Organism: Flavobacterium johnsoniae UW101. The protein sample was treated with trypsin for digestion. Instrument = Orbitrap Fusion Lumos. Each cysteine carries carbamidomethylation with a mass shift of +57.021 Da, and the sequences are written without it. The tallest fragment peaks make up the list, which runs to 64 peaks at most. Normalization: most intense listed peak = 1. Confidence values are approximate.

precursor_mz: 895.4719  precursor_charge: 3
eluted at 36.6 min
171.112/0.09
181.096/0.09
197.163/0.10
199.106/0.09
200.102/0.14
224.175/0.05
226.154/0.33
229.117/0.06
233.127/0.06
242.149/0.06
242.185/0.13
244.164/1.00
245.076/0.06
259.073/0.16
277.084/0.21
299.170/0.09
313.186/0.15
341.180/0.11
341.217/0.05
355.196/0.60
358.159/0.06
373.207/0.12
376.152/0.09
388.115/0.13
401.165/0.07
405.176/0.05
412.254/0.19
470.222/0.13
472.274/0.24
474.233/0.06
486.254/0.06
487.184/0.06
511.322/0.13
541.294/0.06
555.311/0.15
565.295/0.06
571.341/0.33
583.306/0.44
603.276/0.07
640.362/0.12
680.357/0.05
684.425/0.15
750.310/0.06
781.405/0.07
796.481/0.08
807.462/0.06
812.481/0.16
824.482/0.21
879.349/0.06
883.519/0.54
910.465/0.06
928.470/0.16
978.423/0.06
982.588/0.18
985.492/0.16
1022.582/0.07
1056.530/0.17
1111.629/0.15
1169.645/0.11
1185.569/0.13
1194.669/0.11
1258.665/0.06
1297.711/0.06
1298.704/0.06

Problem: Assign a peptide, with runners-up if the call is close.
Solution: {"KIPKDELPTFGAEM(+15.99)EVAQIVVEPK": "very high, 99%"}

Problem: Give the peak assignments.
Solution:
- internal VA, 171.112
- internal PT-H2O, 181.096
- internal PT, 199.106
- internal AQ, 200.102
- b2-H2O, 224.175
- y2-H2O, 226.154
- internal EV, 229.117
- internal QI, 242.149
- b2, 242.185
- y2, 244.164
- internal DE, 245.076
- internal EM(+15.99)-H2O, 259.073
- internal EM(+15.99), 277.084
- internal VAQ, 299.170
- internal AQI, 313.186
- internal PKD, 341.180
- internal QIV, 341.217
- y3-H2O, 355.196
- internal DEL, 358.159
- y3, 373.207
- internal M(+15.99)EV, 376.152
- internal FGAE, 405.176
- internal VAQI, 412.254
- internal PKDE, 470.222
- y4, 472.274
- internal PTFGA, 474.233
- internal KDEL, 486.254
- y5, 571.341
- internal PKDEL, 583.306
- internal PTFGAE, 603.276
- internal PKDELP, 680.357
- y6, 684.425
- b7-NH3, 807.462
- y7, 812.481
- b7, 824.482
- y8, 883.519
- y9, 982.588
- b9, 1022.582
- y10, 1111.629
- b10, 1169.645
- y11-CH4SO, 1194.669
- y11, 1258.665
- b12, 1297.711
- b12 iso1, 1298.704